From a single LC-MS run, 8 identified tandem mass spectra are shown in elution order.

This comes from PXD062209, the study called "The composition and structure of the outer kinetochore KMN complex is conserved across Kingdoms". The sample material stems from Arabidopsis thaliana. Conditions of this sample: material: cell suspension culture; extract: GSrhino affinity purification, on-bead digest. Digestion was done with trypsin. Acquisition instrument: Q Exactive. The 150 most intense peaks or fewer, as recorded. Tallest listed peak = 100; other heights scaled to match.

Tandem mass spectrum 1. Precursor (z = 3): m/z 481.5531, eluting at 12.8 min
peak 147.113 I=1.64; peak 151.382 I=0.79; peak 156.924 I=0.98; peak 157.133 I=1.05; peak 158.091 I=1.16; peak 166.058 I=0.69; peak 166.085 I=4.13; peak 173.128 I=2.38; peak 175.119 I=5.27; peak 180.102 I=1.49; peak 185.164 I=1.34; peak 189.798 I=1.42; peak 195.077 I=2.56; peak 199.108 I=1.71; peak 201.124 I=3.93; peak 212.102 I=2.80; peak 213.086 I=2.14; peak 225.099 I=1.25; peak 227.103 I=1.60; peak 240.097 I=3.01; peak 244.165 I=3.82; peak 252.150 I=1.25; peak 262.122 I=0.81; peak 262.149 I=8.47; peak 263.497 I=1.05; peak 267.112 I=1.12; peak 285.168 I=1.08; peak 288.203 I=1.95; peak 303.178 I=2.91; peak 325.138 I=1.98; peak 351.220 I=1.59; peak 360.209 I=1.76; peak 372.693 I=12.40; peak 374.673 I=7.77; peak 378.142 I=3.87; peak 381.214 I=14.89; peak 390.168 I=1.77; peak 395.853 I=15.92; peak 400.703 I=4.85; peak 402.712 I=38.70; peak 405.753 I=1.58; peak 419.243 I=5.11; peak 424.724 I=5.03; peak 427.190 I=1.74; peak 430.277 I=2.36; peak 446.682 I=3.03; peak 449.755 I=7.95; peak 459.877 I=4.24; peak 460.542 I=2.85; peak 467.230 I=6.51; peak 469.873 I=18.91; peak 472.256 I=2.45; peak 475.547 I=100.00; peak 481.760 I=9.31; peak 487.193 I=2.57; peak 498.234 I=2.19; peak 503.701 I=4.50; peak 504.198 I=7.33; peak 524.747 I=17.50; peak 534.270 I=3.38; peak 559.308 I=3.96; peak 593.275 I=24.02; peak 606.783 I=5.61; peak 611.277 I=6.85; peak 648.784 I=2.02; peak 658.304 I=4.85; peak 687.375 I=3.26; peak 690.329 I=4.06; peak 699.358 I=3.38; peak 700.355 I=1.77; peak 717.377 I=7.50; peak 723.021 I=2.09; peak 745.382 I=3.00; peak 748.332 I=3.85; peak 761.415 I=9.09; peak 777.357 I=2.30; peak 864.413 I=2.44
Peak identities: y1-NH3 = 158.091 | y1 = 175.119 | b2-H2O = 240.097 | y2 = 288.203 | b5-NH3^2 = 325.138 | b3-NH3 = 378.142 | y9^3 = 395.853 | y3 = 419.243 | b7-NH3^2 = 446.682 | y7^2 = 467.230 | p-H2O^3 = 475.547 | b8-H2O^2 = 503.701 | b8-NH3^2 = 504.198 | y8^2 = 524.747 | y4 = 534.270 | y9^2 = 593.275 | y6 = 777.357
Best hit: QEHDRNEDMIR (prob. 99%)
Elemental formula: C56H91N21O22S | Theoretical neutral mass: 1441.6368 Da | Precursor mass error: +0.4 ppm | Backbone bonds with an ion: 8 of 10 | Order not fixed by the main ion series: Q1-E2, N6-E7

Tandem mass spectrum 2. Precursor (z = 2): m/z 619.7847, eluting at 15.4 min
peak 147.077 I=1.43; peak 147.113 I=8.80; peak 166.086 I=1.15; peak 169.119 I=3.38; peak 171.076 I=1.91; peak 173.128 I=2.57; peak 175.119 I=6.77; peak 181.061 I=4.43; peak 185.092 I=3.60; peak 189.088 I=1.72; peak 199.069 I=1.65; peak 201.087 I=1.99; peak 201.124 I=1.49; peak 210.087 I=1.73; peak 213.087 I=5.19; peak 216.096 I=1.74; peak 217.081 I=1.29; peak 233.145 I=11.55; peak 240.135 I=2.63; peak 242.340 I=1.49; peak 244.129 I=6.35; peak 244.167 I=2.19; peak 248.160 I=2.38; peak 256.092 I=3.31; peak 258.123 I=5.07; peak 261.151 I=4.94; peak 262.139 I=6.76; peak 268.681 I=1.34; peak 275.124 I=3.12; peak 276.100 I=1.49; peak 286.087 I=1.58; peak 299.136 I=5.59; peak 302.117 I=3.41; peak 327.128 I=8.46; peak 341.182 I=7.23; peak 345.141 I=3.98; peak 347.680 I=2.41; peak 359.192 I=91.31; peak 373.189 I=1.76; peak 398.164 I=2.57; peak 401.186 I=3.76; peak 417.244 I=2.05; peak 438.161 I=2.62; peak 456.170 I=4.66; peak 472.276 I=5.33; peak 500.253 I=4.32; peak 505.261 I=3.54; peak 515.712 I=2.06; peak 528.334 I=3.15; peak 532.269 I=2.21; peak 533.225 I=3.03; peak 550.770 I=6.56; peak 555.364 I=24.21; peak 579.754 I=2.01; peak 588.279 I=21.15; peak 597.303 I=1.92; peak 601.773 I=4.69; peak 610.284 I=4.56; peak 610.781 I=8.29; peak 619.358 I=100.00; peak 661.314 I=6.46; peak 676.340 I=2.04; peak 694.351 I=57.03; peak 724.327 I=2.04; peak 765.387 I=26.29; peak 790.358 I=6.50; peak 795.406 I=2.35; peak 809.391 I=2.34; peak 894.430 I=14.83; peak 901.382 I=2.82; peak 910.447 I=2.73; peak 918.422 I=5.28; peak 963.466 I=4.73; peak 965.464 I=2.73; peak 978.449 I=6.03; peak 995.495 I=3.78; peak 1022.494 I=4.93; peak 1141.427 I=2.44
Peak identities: y1 = 175.119 | a2 = 189.088 | b2-H2O = 199.069 | int SGA = 216.096 | b2 = 217.081 | b3-H2O = 256.092 | b4-H2O = 327.128 | b4 = 345.141 | y6^2 = 347.680 | b5-H2O = 456.170 | y5 = 597.303 | p-H2O^2 = 610.781 | y6-H2O = 676.340 | y6 = 694.351 | y7 = 765.387 | y8 = 894.430 | y9 = 965.464 | y10 = 1022.494
Best hit: ESGAEAPSTYAR (prob. 99%)
Elemental formula: C51H79N15O21 | Theoretical neutral mass: 1237.5575 Da | Precursor mass error: -2.1 ppm | Backbone bonds with an ion: 7 of 11 | Order not fixed by the main ion series: E1-S2, S8-A11

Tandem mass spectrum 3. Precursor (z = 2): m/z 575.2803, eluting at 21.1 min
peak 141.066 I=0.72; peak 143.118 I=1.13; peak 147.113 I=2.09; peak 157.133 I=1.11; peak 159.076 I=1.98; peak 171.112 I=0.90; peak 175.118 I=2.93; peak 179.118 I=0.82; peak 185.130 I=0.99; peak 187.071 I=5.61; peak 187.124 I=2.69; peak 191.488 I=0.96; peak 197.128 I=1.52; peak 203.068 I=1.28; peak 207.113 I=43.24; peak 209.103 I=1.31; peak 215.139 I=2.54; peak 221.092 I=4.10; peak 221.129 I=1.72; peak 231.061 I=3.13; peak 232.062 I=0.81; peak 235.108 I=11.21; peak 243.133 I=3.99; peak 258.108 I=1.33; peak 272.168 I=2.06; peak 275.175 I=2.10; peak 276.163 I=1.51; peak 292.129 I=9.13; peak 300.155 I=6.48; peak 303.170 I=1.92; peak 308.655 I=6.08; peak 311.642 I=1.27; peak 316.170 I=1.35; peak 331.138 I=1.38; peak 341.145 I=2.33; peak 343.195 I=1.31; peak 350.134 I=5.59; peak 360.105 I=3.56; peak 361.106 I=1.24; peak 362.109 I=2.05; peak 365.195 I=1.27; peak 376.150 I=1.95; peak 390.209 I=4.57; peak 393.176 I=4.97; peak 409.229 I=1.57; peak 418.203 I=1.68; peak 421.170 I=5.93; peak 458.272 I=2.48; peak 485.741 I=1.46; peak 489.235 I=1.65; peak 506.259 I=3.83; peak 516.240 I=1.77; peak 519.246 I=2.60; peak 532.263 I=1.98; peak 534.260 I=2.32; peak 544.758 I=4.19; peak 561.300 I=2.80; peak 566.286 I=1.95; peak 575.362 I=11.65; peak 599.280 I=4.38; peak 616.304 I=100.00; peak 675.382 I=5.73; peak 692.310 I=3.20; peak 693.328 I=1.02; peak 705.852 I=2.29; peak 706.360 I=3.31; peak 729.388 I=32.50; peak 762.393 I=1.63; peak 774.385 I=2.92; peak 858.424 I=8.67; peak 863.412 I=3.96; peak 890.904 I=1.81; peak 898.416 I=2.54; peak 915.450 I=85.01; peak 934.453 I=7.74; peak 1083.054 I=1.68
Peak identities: int GE-CO = 159.076 | y1 = 175.118 | int GE = 187.071 | a2 = 207.113 | int EL-CO = 215.139 | int YG = 221.092 | b2 = 235.108 | int EL = 243.133 | y2 = 276.163 | b3 = 292.129 | int GEL = 300.155 | y5^2 = 308.655 | int PEN = 341.145 | int YGE = 350.134 | y6^2 = 365.195 | y3 = 390.209 | a4 = 393.176 | b4 = 421.170 | a5 = 506.259 | b5-H2O = 516.240 | y4 = 519.246 | b5 = 534.260 | y5-NH3 = 599.280 | y5 = 616.304 | y6 = 729.388 | y7 = 858.424 | y8-NH3 = 898.416 | y8 = 915.450
Best hit: AYGELPENTR (prob. 99%)
Elemental formula: C49H76N14O18 | Theoretical neutral mass: 1148.5462 Da | Precursor mass error: -0.1 ppm | Backbone bonds with an ion: 8 of 9 | Order not fixed by the main ion series: A1-Y2

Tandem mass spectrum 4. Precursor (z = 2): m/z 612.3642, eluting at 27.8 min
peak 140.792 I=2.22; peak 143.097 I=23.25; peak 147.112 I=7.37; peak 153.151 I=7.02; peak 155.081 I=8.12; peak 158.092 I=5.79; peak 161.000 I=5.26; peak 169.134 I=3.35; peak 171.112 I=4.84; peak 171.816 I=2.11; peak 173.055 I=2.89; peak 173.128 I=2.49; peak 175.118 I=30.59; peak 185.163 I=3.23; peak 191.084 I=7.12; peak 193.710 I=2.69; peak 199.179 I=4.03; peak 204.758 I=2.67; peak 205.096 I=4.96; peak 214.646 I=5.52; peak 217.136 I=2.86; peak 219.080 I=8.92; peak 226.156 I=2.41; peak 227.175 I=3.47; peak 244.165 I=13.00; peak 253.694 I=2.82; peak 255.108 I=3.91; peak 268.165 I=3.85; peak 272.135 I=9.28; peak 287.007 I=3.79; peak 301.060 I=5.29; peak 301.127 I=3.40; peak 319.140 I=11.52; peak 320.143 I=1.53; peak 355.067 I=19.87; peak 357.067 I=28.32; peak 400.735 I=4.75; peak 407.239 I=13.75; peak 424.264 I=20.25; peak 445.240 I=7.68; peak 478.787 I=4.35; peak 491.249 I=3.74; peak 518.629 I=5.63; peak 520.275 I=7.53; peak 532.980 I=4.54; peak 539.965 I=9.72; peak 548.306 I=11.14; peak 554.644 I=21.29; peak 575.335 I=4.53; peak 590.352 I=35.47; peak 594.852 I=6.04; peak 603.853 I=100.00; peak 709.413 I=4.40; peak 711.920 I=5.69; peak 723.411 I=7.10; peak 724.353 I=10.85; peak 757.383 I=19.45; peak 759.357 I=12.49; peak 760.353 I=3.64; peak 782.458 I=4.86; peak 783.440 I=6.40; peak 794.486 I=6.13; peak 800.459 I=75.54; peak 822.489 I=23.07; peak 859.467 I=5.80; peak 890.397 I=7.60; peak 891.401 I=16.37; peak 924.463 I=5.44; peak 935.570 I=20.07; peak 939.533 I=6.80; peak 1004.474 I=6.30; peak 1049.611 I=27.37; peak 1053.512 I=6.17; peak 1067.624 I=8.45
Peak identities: b2 = 155.081 | y1-NH3 = 158.092 | y1 = 175.118 | b3 = 268.165 | y2-NH3 = 272.135 | y7^2 = 400.735 | b4-NH3 = 407.239 | b4 = 424.264 | y8^2 = 478.787 | y10-NH3^2 = 575.335 | p-NH3^2 = 603.853 | b7 = 723.411 | y7-H2O = 782.458 | y7-NH3 = 783.440 | a8 = 794.486 | y7 = 800.459 | b8 = 822.489 | b9 = 935.570 | y8-NH3 = 939.533 | b10 = 1049.611
Best hit: GPLRPTTVLNR (prob. 99%)
Elemental formula: C53H94N18O15 | Theoretical neutral mass: 1222.7146 Da | Precursor mass error: -0.6 ppm | Backbone bonds with an ion: 7 of 10 | Source protein: Nuclear nucleic acid-binding protein C1D (At5g25080, A0A178UE81) | Order not fixed by the main ion series: G1-P2, P5-T7

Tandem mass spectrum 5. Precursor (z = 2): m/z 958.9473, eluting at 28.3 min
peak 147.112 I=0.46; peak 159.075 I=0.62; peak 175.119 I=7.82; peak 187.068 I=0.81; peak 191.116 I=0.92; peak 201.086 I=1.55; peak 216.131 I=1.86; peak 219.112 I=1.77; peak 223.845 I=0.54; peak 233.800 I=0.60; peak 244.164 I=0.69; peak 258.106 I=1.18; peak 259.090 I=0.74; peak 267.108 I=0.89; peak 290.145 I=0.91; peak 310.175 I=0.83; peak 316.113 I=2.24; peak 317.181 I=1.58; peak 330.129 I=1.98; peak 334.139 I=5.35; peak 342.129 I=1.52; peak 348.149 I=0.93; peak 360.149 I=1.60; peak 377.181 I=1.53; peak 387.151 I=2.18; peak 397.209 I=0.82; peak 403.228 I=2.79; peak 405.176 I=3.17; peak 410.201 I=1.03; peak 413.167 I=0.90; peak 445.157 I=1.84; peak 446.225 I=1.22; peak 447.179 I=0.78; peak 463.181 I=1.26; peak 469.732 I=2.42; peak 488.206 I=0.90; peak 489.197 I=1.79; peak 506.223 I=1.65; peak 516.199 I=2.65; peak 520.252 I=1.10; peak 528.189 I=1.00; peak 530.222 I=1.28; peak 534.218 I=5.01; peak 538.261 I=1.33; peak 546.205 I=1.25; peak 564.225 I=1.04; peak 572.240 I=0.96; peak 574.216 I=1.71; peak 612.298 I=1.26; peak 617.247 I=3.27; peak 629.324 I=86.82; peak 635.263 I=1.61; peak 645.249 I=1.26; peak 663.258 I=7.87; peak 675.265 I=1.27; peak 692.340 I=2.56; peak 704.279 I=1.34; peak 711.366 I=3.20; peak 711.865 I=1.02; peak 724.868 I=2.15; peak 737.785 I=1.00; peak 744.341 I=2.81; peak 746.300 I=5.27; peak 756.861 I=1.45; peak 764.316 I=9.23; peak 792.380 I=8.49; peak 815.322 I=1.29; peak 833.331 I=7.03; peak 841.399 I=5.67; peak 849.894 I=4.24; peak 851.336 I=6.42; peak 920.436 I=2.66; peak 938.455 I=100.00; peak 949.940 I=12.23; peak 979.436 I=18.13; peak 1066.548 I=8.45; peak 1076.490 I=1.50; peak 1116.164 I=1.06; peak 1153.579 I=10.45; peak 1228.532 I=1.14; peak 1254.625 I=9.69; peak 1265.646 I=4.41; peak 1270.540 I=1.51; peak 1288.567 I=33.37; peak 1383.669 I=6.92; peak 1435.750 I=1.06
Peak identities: y1 = 175.119 | a2 = 191.116 | int AE = 201.086 | b2 = 219.112 | int ADA = 258.106 | int EE = 259.090 | y2 = 290.145 | int DAE = 316.113 | int TSK = 317.181 | int AEE = 330.129 | b3 = 334.139 | int DPE = 342.129 | a4 = 377.181 | int ADAE = 387.151 | y3 = 403.228 | b4 = 405.176 | int DAEE = 445.157 | int ETSK = 446.225 | y8^2 = 469.732 | a5 = 506.223 | b5 = 534.218 | y5-NH3 = 612.298 | y5 = 629.324 | a6 = 635.263 | b6-H2O = 645.249 | b6 = 663.258 | y12^2 = 692.340 | b7-H2O = 746.300 | y13^2 = 756.861 | b7 = 764.316 | y14^2 = 792.380 | b8-H2O = 833.331 | y7 = 841.399 | y15^2 = 849.894 | b8 = 851.336 | y8-H2O = 920.436 | y8 = 938.455 | p-H2O^2 = 949.940 | b9 = 979.436 | y9 = 1066.548 | b10 = 1076.490 | y10 = 1153.579 | y11 = 1254.625 | b12 = 1288.567 | y12 = 1383.669
Best hit: FADAEETSKPPDPELDR (prob. 99%)
Elemental formula: C82H125N21O32 | Theoretical neutral mass: 1915.8800 Da | Precursor mass error: +0.1 ppm | Backbone bonds with an ion: 13 of 16 | Order not fixed by the main ion series: F1-A2, P11-D12, P13-E14

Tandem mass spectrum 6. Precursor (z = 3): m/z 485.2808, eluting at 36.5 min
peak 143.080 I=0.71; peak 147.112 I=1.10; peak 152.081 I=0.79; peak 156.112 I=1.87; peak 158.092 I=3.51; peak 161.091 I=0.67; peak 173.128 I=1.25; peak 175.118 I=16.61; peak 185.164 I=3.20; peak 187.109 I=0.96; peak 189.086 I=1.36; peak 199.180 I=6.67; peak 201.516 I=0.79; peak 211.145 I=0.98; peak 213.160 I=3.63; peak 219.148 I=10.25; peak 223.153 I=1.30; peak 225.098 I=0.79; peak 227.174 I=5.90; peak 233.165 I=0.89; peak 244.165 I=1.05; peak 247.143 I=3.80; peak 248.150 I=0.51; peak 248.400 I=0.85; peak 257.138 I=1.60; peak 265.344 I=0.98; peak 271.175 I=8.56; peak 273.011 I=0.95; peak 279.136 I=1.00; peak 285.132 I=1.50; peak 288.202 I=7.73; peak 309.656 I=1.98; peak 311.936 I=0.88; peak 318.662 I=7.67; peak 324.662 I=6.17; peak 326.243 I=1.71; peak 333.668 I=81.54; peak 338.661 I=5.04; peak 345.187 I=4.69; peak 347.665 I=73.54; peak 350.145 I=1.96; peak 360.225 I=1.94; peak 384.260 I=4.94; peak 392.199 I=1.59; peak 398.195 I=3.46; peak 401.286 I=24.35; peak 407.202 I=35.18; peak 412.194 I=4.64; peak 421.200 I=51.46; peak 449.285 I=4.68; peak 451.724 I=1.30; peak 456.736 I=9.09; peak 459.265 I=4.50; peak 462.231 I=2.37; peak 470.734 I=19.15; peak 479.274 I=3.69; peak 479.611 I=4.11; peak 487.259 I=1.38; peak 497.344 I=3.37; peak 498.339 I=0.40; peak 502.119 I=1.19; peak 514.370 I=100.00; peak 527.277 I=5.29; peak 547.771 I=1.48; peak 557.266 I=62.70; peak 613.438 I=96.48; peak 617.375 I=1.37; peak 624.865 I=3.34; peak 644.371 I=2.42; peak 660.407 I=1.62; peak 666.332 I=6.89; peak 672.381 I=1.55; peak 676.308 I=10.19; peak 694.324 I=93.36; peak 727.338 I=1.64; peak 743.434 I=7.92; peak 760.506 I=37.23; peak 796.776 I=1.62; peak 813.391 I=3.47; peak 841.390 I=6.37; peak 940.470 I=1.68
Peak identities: y1-NH3 = 158.092 | a2 = 161.091 | y1 = 175.118 | int VI-CO = 185.164 | b2 = 189.086 | int II-CO = 199.180 | int VI = 213.160 | int FV-CO = 219.148 | int II = 227.174 | int FV = 247.143 | int HF-CO = 257.138 | y2-NH3 = 271.175 | b5^2 = 279.136 | int HF = 285.132 | y2 = 288.202 | int VII = 326.243 | b6-H2O^2 = 338.661 | b3 = 345.187 | b6^2 = 347.665 | int PDH = 350.145 | int FVI = 360.225 | y3-NH3 = 384.260 | y3 = 401.286 | b7-H2O^2 = 412.194 | b7^2 = 421.200 | y7^2 = 449.285 | b8^2 = 470.734 | p-H2O^3 = 479.274 | p-H2O^3 iso1 = 479.611 | y4-NH3 = 497.344 | y4 = 514.370 | b9^2 = 527.277 | b5 = 557.266 | y5 = 613.438 | y10-NH3^2 = 624.865 | a6 = 666.332 | b6-H2O = 676.308 | b6 = 694.324 | y6 = 760.506 | b7 = 841.390
Best hit: STRPDHFVIILR (prob. 99%)
Elemental formula: C66H108N20O17 | Theoretical neutral mass: 1452.8201 Da | Precursor mass error: +0.3 ppm | Backbone bonds with an ion: 9 of 11 | Order not fixed by the main ion series: S1-T2, P4-D5

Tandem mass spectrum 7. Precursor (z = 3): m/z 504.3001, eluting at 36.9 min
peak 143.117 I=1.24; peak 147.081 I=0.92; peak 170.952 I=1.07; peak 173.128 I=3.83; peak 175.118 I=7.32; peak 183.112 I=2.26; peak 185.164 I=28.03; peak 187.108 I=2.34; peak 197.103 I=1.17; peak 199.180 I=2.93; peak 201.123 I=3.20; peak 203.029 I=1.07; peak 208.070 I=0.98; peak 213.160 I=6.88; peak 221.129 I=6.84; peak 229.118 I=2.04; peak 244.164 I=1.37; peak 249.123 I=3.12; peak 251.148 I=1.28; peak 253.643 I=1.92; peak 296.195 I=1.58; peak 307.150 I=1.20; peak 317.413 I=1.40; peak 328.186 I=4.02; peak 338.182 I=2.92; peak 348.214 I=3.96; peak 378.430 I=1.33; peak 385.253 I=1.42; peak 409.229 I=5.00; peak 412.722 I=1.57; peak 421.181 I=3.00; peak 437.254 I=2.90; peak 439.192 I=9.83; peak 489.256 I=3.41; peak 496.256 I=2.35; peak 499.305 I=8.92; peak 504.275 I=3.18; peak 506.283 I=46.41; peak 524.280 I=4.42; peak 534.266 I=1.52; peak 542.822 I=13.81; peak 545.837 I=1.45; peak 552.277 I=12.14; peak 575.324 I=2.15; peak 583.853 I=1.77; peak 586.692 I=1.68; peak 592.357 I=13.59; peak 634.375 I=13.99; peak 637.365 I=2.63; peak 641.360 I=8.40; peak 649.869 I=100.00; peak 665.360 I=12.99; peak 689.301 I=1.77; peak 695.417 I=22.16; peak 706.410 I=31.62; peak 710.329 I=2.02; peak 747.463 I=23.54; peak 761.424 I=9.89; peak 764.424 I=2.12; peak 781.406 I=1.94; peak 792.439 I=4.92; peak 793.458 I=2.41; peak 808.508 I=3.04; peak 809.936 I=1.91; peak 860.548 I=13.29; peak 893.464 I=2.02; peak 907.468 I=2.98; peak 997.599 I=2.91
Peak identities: y1 = 175.118 | a2 = 185.164 | int VS = 187.108 | int ID-CO = 201.123 | b2 = 213.160 | int ID = 229.118 | int HL = 251.148 | y4^2 = 253.643 | b3 = 328.186 | int SHL = 338.182 | y3 = 409.229 | int DVSH = 439.192 | y4-NH3 = 489.256 | y8^2 = 499.305 | y4 = 506.283 | y9^2 = 542.822 | y10^2 = 592.357 | y5 = 634.375 | y11-NH3^2 = 641.360 | y11^2 = 649.869 | y12^2 = 706.410 | y6 = 747.463 | b7 = 764.424 | y7 = 860.548 | y8 = 997.599
Best hit: VIDVSHLLKPPHR (prob. 99%)
Elemental formula: C69H115N21O17 | Theoretical neutral mass: 1509.8780 Da | Precursor mass error: +0.3 ppm | Backbone bonds with an ion: 11 of 12 | Order not fixed by the main ion series: P11-H12

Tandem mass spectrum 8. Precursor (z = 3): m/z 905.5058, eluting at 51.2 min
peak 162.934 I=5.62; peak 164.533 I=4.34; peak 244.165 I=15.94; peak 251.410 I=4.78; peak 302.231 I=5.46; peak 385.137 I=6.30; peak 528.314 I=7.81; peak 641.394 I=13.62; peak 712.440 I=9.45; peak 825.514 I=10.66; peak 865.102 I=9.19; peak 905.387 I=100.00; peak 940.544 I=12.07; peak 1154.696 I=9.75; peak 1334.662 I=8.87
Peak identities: y2 = 244.165 | y6 = 528.314 | y7 = 641.394 | y8 = 712.440 | y9 = 825.514 | y10 = 940.544 | y12 = 1154.696 | b15 = 1334.662
Best hit: LGSAGGALVETFSSGILTLDLALGGGLPK (prob. 90%)
Elemental formula: C122H204N30O39 | Theoretical neutral mass: 2713.4902 Da | Precursor mass error: +2.0 ppm | Backbone bonds with an ion: 8 of 28 | Order not fixed by the main ion series: L1-G15, T18-L19, G24-L27, P28-K29